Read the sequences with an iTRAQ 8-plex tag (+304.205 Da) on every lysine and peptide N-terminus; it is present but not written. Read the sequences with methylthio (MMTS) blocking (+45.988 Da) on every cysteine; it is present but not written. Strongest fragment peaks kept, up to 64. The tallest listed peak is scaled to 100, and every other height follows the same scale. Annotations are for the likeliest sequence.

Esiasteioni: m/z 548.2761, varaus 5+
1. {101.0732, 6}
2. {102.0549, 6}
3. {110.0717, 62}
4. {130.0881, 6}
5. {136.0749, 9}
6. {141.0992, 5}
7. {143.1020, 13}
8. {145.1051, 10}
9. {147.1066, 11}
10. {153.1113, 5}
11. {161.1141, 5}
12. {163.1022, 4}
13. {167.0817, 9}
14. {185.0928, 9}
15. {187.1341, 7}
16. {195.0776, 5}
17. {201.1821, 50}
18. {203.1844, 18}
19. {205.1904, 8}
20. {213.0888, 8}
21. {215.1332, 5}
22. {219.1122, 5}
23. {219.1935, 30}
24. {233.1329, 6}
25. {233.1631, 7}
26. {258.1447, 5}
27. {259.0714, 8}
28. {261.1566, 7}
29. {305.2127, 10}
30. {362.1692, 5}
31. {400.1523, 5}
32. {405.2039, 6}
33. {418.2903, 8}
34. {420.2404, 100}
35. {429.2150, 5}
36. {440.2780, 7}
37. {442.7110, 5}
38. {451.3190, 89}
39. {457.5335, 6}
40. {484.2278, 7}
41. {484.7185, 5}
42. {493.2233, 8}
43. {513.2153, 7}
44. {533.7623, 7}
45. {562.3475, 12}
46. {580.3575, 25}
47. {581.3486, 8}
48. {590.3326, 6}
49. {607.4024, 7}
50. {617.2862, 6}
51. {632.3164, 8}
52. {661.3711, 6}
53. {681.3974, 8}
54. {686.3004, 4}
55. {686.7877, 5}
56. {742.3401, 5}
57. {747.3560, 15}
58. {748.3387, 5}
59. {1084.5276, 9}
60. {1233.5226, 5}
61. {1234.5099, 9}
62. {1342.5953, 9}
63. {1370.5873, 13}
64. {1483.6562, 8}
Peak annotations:
ion	m/z
immonium E	102.0549
immonium H	110.0717
PD-CO internal	185.0928
PD internal	213.0888
FA internal	219.1122
cleaved tag	305.2127
b1	420.2404
b5 2+	442.7110
y1	451.3190
b9 3+	457.5335
b6-H2O 2+	484.2278
b6 2+	493.2233
b7-H2O 2+	533.7623
y2-H2O	562.3475
y2	580.3575
b3	632.3164
y3	681.3974
b10 2+	742.3401
b4	747.3560
b7	1084.5276
b8	1233.5226
b9	1370.5873
b10	1483.6562
First choice: DPDDHTVCHLLFANQTEK (0.99)
Modified residues: only the fixed ones; Mass error: -0.7 ppm; Matched intensity: 55%; Source protein: NADH-cytochrome b5 reductase 3 (CYB5R3, P00387); Protein positions: 197-214; Organism: Homo sapiens; Neutral mass: 2736.344 Da

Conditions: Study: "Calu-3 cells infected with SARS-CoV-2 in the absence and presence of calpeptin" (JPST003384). The biological source of the sample is Homo sapiens. Sample details: strain: Calu-3; material: cells. Digestion of the proteins employed trypsin. Instrument used: TripleTOF 5600.